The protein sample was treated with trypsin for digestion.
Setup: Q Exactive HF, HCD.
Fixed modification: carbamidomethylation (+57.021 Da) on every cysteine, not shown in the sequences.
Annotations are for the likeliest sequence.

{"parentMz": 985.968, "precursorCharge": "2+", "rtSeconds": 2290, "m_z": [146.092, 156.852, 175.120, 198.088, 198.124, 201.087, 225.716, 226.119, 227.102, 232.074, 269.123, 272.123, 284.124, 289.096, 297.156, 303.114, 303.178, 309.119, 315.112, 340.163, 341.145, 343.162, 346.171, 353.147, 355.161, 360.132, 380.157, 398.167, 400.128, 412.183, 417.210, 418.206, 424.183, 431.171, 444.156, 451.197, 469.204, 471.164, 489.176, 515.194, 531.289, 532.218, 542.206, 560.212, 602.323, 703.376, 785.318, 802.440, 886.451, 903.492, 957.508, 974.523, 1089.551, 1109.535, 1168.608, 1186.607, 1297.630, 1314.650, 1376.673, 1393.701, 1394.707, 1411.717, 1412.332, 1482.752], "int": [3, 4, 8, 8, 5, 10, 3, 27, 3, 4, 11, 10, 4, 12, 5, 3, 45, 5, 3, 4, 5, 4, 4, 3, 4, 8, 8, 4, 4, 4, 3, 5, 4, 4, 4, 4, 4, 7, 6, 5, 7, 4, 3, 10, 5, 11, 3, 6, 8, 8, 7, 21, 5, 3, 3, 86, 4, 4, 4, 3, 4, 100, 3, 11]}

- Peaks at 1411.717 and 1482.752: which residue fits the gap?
  The match is alanine (A): gap 71.035, residue mass 71.037.

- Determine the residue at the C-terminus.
  Arginine, R.

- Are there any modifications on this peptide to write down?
  No, there is none to report.

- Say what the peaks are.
  175.120 -> y1 | 303.178 -> y3 | 418.206 -> y4 | 531.289 -> y5 | 602.323 -> y6 | 703.376 -> y7 | 802.440 -> y8 | 903.492 -> y9 | 974.523 -> y10 | 1089.551 -> y11 | 1186.607 -> y12 | 1314.650 -> y13 | 1411.717 -> y14 | 1482.752 -> y15 | 201.087 -> b2 | 272.123 -> b3 | 489.176 -> b5 | 560.212 -> b6 | 785.318 -> b8 | 886.451 -> y9-NH3 | 957.508 -> y10-NH3 | 1168.608 -> y12-H2O | 1297.630 -> y13-NH3 | 1393.701 -> y14-H2O | 1394.707 -> y14-NH3 | 471.164 -> b5-H2O | 542.206 -> b6-H2O | 532.218 -> a6 | 198.124 -> int. PQ-CO | 226.119 -> int. PQ | 232.074 -> int. CA | 284.124 -> int. PDA | 289.096 -> int. AGC | 297.156 -> int. APQ | 341.145 -> int. QPD | 360.132 -> int. AGCA | 412.183 -> int. QPDA

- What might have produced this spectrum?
  AEAGCAPQPDATVTALDGAR, very high

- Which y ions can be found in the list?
  y1, y3, y4, y5, y6, y7, y8, y9, y10, y11, y12, y13, y14 and y15.